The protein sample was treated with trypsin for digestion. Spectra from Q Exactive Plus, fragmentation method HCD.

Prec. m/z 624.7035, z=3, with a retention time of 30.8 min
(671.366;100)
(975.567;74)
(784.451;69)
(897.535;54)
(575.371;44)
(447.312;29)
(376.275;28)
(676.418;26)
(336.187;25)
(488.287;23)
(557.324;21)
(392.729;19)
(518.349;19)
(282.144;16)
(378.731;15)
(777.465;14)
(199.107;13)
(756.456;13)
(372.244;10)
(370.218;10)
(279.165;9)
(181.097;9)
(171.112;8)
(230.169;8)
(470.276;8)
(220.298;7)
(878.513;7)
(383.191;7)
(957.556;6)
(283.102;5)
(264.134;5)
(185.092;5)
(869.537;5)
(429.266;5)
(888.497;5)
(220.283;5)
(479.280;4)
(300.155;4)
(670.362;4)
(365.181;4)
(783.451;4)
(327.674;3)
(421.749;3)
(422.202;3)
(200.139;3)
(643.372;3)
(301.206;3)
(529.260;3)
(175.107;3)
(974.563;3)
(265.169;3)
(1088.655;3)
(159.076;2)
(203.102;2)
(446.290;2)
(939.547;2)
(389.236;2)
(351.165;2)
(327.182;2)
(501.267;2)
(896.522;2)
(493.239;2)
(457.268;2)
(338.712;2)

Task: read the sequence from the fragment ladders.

Precursor m/z = 624.7035, charge = 3+, neutral mass = 1871.089 Da.

y ions in order from the C-terminus, measured from water plus a proton (19.018):
y1 376.275: +357.257 = K(+229.16)
y2 447.312: +71.037 = A
y3 518.349: +71.037 = A
y4 575.371: +57.022 = G
y5 676.418: +101.047 = T
y6 777.465: +101.047 = T
y7 878.513: +101.048 = T
y8 975.567: +97.054 = P
y9 1088.655: +113.088 = L/I
How far from the last y ion to MH+? 783.44 = residues left unassigned

Reading the b ions from the N-terminus, with a proton (1.007) as the start:
b1 301.206: +300.199 = A with the terminal +229.16
b2 372.244: +71.038 = A
b3 429.266: +57.022 = G
b4 557.324: +128.058 = Q
b5 671.366: +114.042 = N
b6 784.451: +113.085 = L/I
b7 897.535: +113.084 = L/I

The peptide that matches is (tmt)-AAGQNIIPTTTGAAK(tmt), with a calculated mass of 1871.088 Da. The mass differences alone cannot distinguish L from I.

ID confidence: high
Peak labels: 671.366: b5; 975.567: y8; 784.451: b6; 897.535: b7; 575.371: y4; 447.312: y2; 376.275: y1; 676.418: y5; 488.287: y8²⁺; 557.324: b4; 518.349: y3; 282.144: internal PTT-H2O; 777.465: y6; 199.107: internal PT; 756.456: a6; 372.244: b2; 181.097: internal PT-H2O; 171.112: internal PT-CO; 230.169: cleaved tag; 878.513: y7; 957.556: y8-H2O; 185.092: internal TT-H2O; 869.537: a7; 429.266: b3; 479.280: y8-H2O²⁺; 300.155: internal PTT; 643.372: a5; 301.206: b1; 529.260: internal PTTTGA; 175.107: internal TT-CO; 1088.655: y9; 159.076: internal TG; 203.102: internal TT; 389.236: y6²⁺; 338.712: y5²⁺